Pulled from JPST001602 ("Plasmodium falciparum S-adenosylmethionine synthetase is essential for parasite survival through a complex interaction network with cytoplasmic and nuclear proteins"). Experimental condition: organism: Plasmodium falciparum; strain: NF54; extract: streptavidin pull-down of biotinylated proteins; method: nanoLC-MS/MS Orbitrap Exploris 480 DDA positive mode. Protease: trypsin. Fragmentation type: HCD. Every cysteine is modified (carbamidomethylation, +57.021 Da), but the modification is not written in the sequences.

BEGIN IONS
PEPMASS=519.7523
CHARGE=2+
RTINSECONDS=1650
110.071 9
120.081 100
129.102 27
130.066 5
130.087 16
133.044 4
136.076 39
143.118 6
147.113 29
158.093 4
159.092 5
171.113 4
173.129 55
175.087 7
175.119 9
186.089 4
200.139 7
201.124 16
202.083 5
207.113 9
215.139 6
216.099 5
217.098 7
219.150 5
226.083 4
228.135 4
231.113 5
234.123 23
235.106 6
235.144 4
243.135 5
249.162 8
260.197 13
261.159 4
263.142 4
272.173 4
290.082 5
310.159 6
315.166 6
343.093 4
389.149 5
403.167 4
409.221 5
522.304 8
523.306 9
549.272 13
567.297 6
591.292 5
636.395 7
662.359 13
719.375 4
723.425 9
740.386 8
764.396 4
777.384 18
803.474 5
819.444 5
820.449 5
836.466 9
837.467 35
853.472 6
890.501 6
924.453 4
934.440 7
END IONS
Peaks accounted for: 147.113 -> y1, 260.197 -> y2, 549.272 -> y4, 662.359 -> y5, 777.384 -> y6, 924.453 -> y7, 129.102 -> y1-18, 130.087 -> y1-17, 234.123 -> a2, 389.149 -> internal-DIC, 403.167 -> internal-ICE, 120.081 -> Imm-F, 133.044 -> Imm-C(cam)
Candidate sequences:
  NFDICEIK [99%]
Theoretical neutral mass: 1037.4852 Da; Bond coverage: 6 of 7; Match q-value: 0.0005; Measured neutral mass: 1037.490 Da; Stretches of unproven order: C5-E6
Another precursor seems to contribute: SINSLIYAR [z=2] - 175.119 -> y1, 201.124 -> b2, 315.166 -> b3, 409.221 -> y3, 522.304 -> y4, 836.466 -> y7